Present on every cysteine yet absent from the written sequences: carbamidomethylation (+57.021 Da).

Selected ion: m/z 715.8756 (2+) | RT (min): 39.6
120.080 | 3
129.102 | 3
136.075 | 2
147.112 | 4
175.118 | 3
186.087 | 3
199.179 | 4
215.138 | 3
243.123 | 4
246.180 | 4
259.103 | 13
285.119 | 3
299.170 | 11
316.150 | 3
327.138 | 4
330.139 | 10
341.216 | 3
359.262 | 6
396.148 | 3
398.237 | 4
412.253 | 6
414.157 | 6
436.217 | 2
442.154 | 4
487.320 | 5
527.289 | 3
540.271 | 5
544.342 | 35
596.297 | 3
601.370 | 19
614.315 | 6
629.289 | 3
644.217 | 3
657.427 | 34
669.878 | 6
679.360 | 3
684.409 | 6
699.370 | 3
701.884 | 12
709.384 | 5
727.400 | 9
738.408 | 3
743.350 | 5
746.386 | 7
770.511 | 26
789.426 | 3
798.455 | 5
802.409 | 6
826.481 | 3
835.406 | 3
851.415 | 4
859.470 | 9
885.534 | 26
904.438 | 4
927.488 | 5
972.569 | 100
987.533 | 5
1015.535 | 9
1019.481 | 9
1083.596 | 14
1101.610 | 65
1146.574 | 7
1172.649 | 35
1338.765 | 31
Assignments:
972.569 → y9
1101.610 → y10
544.342 → y5
1172.649 → y11
657.427 → y6
885.534 → y8
770.511 → y7
1083.596 → y10-H2O
259.103 → b3
299.170 → int. LGQ
330.139 → b4
359.262 → y3
412.253 → int. ILGQ
487.320 → y4
442.154 → b5-NH3
246.180 → y2
398.237 → int. GQLV
147.112 → y1
644.217 → b7-NH3
316.150 → int. SDI
186.087 → int. NA
129.102 → y1-H2O
341.216 → int. QLV
Assignment: SGNAESDILGQLVK (confident, 99%)
PTMs: none
Formula: C60H103N17O23
Calculated mass: 1429.7413 Da
Backbone bonds with an ion: 11 of 13
Observed mass: 1429.737 Da
Residues whose order the peaks leave open: S1-N3

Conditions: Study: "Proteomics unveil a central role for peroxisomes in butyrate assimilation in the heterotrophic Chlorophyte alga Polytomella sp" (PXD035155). Sample from Polytomella sp. SAG 198.80. Sample details: strain: SAG 198.80; material: cells; medium: HAP medium with acetate (1 gC/L); time: exponential growth phase. Protease for the digest: trypsin. Recorded on Q Exactive HF.